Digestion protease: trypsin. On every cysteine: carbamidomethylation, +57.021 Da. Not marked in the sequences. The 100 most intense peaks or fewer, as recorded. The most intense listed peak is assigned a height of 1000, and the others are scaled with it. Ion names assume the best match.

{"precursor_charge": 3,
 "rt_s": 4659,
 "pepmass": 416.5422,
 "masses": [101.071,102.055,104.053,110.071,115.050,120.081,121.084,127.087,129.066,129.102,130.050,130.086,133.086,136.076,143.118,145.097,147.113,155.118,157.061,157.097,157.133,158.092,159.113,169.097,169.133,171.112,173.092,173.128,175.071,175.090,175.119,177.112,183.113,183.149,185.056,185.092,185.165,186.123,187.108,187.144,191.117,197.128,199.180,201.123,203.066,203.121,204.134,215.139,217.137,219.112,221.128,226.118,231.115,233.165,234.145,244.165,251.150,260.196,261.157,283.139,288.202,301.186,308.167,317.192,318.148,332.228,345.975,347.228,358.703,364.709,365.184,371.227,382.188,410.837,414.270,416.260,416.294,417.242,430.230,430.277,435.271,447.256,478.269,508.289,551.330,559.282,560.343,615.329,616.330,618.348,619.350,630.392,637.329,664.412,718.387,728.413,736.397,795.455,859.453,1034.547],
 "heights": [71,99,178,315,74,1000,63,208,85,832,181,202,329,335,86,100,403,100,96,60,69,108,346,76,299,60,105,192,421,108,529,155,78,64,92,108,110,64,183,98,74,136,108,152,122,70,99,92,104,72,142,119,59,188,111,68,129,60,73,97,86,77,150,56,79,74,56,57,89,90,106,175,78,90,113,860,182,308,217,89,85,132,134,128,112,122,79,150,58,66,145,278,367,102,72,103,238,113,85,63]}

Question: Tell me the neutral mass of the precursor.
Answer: Subtract 1.00728 from the m/z and multiply the result by 3: 1246.605 Da.

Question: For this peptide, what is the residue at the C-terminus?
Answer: The residue is lysine (K).

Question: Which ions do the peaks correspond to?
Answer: 147.113 y1; 365.184 y3; 478.269 y4; 615.329 y5; 308.167 y5++; 728.413 y6; 364.709 y6++; 859.453 y7; 430.230 y7++; 203.066 b2; 129.102 y1-H2O; 130.086 y1-NH3; 301.186 y3-CH4SO; 414.270 y4-CH4SO; 551.330 y5-CH4SO; 664.412 y6-CH4SO; 795.455 y7-CH4SO; 185.056 b2-H2O; 175.071 a2; 104.053 imm(M); 110.071 imm(H); 616.330 y5 isotope

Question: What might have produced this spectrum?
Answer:
* DSSVMLHLAM(+15.99)K 99%

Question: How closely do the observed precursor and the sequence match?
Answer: Theoretical m/z = 416.5423, thus error = -0.2 ppm.

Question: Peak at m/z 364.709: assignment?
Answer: Identity of m/z 364.709: y6++ - the last 6 residues (LHLAMK), charge 2+.

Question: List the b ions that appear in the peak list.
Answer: b2.